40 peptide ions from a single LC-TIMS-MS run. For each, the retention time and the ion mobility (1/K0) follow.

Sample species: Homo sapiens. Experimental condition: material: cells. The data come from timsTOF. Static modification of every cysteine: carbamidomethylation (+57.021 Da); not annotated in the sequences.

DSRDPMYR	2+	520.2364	10.2	0.857
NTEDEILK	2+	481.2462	21.1	0.845
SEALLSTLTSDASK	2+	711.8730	53.0	1.009
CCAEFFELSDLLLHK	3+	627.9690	83.0	0.920
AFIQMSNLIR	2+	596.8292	63.9	0.922
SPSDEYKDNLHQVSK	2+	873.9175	13.1	1.097
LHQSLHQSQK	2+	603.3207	6.5	0.947
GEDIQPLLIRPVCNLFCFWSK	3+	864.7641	69.8	0.982
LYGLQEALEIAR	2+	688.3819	71.3	0.977
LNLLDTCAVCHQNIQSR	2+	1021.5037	43.6	1.221
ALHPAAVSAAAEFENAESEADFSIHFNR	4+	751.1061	67.8	0.972
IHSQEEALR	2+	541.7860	8.1	0.903
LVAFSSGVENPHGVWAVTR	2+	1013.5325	55.9	1.221
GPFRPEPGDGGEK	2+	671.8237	12.2	0.947
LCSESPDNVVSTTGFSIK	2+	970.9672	53.6	1.147
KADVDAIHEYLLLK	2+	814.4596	53.0	1.094
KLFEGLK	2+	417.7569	25.7	0.795
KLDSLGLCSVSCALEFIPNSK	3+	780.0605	78.3	0.902
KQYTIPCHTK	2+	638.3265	8.5	0.940
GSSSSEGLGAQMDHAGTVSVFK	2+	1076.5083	43.5	1.326
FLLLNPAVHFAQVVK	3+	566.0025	75.4	0.902
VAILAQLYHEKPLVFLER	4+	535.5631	75.7	0.868
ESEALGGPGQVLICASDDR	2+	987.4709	53.6	1.167
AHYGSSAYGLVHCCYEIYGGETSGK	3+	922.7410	42.7	1.014
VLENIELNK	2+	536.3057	34.2	0.871
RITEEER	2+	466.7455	6.6	0.832
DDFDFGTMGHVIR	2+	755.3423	57.2	1.059
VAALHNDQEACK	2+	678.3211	7.7	0.977
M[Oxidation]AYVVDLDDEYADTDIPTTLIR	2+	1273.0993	78.6	1.341
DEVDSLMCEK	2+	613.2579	35.4	0.923
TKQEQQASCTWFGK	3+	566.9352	25.4	0.771
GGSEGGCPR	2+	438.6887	4.9	0.781
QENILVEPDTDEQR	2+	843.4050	34.4	1.067
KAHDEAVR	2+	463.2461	2.0	0.816
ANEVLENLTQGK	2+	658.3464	40.8	0.974
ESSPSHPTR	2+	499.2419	6.4	0.818
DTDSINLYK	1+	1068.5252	31.4	1.212
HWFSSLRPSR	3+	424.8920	27.2	0.798
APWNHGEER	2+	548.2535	9.4	0.880
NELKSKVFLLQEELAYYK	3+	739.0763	77.0	1.037